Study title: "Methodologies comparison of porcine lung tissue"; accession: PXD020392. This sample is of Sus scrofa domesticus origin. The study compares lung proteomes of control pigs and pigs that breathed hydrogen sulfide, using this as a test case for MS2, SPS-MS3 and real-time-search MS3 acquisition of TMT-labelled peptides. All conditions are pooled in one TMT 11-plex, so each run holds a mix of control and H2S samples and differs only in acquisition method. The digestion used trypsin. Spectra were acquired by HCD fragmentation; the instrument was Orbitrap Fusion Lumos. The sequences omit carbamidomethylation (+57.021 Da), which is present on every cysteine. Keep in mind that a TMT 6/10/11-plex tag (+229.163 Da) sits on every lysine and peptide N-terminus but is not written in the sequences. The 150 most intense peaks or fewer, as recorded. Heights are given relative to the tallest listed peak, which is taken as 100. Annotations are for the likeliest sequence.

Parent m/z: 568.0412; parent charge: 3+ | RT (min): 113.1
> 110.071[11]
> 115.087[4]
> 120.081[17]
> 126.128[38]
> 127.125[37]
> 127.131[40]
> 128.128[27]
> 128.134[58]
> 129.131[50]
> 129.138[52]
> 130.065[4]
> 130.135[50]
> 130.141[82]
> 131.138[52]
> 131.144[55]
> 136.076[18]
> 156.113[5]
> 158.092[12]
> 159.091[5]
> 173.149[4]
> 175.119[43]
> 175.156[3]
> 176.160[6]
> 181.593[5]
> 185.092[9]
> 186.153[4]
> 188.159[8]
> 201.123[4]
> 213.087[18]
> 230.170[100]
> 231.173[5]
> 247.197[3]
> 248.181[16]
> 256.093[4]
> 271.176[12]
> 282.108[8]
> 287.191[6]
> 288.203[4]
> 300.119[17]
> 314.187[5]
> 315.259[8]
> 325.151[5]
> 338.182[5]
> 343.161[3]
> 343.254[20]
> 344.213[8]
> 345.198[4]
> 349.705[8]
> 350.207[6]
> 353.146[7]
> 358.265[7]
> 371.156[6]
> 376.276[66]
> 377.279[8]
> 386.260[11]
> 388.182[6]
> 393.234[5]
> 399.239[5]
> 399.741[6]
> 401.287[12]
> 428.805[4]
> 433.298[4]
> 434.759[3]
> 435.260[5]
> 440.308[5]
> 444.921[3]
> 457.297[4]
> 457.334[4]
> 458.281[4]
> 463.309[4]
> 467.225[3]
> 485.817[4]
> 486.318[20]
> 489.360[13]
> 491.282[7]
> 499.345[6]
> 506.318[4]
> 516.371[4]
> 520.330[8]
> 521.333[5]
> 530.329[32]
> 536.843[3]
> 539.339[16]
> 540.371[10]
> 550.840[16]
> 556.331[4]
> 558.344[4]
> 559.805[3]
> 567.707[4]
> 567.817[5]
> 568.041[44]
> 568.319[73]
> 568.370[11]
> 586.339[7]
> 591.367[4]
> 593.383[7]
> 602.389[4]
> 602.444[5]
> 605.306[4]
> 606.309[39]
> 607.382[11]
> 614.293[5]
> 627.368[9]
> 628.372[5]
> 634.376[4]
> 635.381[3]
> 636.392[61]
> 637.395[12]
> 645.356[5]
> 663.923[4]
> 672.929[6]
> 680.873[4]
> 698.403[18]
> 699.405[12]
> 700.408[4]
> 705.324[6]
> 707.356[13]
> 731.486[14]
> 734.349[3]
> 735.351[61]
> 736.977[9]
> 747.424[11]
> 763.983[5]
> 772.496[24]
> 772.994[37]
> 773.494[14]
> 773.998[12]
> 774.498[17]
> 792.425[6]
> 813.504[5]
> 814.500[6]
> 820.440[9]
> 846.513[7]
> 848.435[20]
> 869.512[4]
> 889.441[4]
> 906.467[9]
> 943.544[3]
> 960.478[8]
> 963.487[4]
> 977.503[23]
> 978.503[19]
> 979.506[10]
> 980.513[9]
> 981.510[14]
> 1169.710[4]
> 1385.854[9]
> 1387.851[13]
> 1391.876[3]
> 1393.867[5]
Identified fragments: 126.13 = tag reporter, 127.13 = tag reporter, 127.13 = tag reporter, 128.13 = tag reporter, 128.13 = tag reporter, 129.13 = tag reporter, 129.14 = tag reporter, 130.14 = tag reporter, 130.14 = tag reporter, 131.14 = tag reporter, 131.14 = tag reporter, 230.17 = intact tag, 231.17 = intact tag M+1, 287.19 = b1, 358.27 = a2, 376.28 = y1, 377.28 = y1 M+1, 386.26 = b2, 428.81 = b4++, 486.32 = b5++, 489.36 = y2, 499.35 = b3, 550.84 = b6++, 568.04 = parent+++, 568.37 = parent+++ M+1, 593.38 = y6-H2O++, 602.39 = y6++, 602.44 = y3, 607.38 = b7++, 663.92 = b8++, 731.49 = y4, 846.51 = y5
Top hit: GVLKDELLK
Match confidence: 0.99
Mods: only the fixed ones | Calculated monoisotopic mass: 1701.1009 Da | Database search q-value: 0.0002 | Source protein: Switch-associated protein 70 (SWAP70, A0A0B8RVF9) | Location: 2-10 | Protein's organism: Sus scrofa | Order taken from the database: none